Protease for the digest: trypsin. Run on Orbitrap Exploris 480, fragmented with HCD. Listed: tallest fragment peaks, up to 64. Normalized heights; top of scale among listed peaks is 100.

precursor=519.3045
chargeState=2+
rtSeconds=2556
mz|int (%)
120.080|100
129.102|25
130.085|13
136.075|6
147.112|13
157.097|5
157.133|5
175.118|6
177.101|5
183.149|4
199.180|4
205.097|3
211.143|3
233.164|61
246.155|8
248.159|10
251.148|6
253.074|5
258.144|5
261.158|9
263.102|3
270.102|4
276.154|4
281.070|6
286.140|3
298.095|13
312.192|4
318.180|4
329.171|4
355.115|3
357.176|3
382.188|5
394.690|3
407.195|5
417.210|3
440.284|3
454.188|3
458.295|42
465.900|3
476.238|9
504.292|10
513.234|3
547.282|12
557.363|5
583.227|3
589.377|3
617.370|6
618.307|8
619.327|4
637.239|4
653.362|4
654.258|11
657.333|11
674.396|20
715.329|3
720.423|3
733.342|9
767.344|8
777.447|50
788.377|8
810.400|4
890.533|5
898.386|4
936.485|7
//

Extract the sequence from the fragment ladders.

The precursor appears at m/z 519.3045 with charge 2+; its neutral mass is 1036.594 Da.

y ions in order from the C-terminus, measured from water plus a proton (19.018):
y1 147.112: +128.094 = K
y2 248.159: +101.047 = T
y4 458.295: +210.136 = tentatively L/I + P, order unknown
y5 557.363: +99.068 = V
y6 720.423: +163.060 = Y
y7 777.447: +57.024 = G
y8 890.533: +113.086 = L/I
Spacing between the final y ion and MH+: 147.07 = F

The b series is read from the N-terminus and starts from a proton (1.007):
b2 261.158: +260.151 = tentatively F + L/I, order unknown
b3 318.180: +57.022 = G

Partial sequence: FLGYV[210.136]TK. L is written for L/I.

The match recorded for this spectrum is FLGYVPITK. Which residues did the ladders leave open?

- PI: calculated 210.137, observed 210.136
The peptide's calculated mass is 1036.596 Da.

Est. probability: 99%
Fragment annotation: 120.080 imm(F) | 233.164 a2 | 777.447 y7 | 458.295 y4 | 129.102 y1-H2O | 147.112 y1 | 130.085 y1-NH3 | 248.159 y2 | 261.158 b2 | 136.075 imm(Y) | 557.363 y5 | 890.533 y8 | 183.149 PI-CO internal | 318.180 b3 | 312.192 PIT internal | 417.210 GYVP internal | 211.143 PI internal | 720.423 y6 | 440.284 y4-H2O